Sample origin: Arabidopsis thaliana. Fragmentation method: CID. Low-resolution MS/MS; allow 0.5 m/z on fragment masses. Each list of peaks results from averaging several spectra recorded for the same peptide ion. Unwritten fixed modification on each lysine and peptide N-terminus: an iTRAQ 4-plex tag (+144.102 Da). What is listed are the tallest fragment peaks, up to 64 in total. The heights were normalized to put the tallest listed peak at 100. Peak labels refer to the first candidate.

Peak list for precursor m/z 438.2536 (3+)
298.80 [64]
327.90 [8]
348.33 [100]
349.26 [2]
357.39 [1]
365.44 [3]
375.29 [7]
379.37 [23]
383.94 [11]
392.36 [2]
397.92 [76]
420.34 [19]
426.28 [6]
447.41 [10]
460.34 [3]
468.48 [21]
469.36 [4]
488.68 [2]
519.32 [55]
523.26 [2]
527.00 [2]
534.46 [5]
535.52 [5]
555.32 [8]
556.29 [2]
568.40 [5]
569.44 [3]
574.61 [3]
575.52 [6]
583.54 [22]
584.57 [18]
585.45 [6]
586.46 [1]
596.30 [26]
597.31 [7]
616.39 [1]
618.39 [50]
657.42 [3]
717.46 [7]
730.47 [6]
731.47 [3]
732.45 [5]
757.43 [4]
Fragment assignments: 420.34 (y2); 519.32 (y3); 618.39 (y4); 717.46 (y5); 596.30 (b5); 298.80 (b5^2); 348.33 (b6^2); 397.92 (b7^2); 447.41 (b8^2 or y7-H2O^2); 597.31 (b5 iso1)
Top hit: ADAGHVVVEK - 90%
Modifications: only the fixed ones
Molecular formula: C52[13C]6H97N15[15N]2O17
Organism: Arabidopsis thaliana